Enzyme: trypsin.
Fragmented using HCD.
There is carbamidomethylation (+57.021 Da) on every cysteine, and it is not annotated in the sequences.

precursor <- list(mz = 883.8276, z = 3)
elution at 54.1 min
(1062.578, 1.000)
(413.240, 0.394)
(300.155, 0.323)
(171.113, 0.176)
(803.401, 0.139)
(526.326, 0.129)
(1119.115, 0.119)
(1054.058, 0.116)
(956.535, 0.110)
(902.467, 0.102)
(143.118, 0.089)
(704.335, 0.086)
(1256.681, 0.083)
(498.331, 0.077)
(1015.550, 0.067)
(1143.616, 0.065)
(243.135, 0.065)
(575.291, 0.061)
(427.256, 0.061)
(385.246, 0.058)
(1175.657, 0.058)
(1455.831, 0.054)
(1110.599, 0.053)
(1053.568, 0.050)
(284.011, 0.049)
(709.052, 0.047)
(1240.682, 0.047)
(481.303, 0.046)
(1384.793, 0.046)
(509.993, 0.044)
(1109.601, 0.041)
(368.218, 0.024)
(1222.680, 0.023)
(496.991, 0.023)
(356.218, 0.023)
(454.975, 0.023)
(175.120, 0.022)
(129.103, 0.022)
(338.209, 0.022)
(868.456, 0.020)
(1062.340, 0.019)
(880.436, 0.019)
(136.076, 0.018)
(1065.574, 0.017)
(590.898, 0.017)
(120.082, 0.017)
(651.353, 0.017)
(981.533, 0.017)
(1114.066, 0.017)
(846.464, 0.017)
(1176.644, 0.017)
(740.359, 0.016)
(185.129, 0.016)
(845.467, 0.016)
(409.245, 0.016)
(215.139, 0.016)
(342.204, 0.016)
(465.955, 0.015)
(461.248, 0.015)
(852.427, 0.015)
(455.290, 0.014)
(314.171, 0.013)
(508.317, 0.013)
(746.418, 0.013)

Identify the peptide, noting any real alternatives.
AVELLPDGTANLAKLQLVVENSAQR
Confidence: 0.99
Next best: none found

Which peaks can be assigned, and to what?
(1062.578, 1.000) y20^2+
(413.240, 0.394) b4
(300.155, 0.323) b3
(171.113, 0.176) b2
(803.401, 0.139) y7
(526.326, 0.129) b5
(1119.115, 0.119) y21^2+
(1054.058, 0.116) y20-NH3^2+
(956.535, 0.110) y18^2+
(902.467, 0.102) y8
(143.118, 0.089) a2
(704.335, 0.086) y6
(1256.681, 0.083) y11
(498.331, 0.077) a5
(1015.550, 0.067) y9
(1143.616, 0.065) y10
(243.135, 0.065) EL internal
(575.291, 0.061) y5
(427.256, 0.061) ?
(385.246, 0.058) a4
(1175.657, 0.058) y22^2+
(1455.831, 0.054) y13
(1110.599, 0.053) y21-NH3^2+
(1053.568, 0.050) y20-H2O^2+
(284.011, 0.049) ?
(709.052, 0.047) ?
(1240.682, 0.047) ?
(481.303, 0.046) ?
(1384.793, 0.046) y12
(509.993, 0.044) ?
(1109.601, 0.041) ?
(368.218, 0.024) ?
(1222.680, 0.023) ?
(496.991, 0.023) ?
(356.218, 0.023) ELL internal
(454.975, 0.023) ?
(175.120, 0.022) y1
(129.103, 0.022) ?
(338.209, 0.022) ELL-H2O internal
(868.456, 0.020) ?
(1062.340, 0.019) ?
(880.436, 0.019) ?
(136.076, 0.018) ?
(1065.574, 0.017) ?
(590.898, 0.017) ?
(120.082, 0.017) ?
(651.353, 0.017) ?
(981.533, 0.017) ?
(1114.066, 0.017) ?
(846.464, 0.017) ?
(1176.644, 0.017) b12-H2O
(740.359, 0.016) ?
(185.129, 0.016) LA internal
(845.467, 0.016) ?
(409.245, 0.016) ?
(215.139, 0.016) EL-CO internal
(342.204, 0.016) VEL internal
(465.955, 0.015) ?
(461.248, 0.015) y4
(852.427, 0.015) ?
(455.290, 0.014) VELL internal
(314.171, 0.013) ?
(508.317, 0.013) b5-H2O
(746.418, 0.013) ?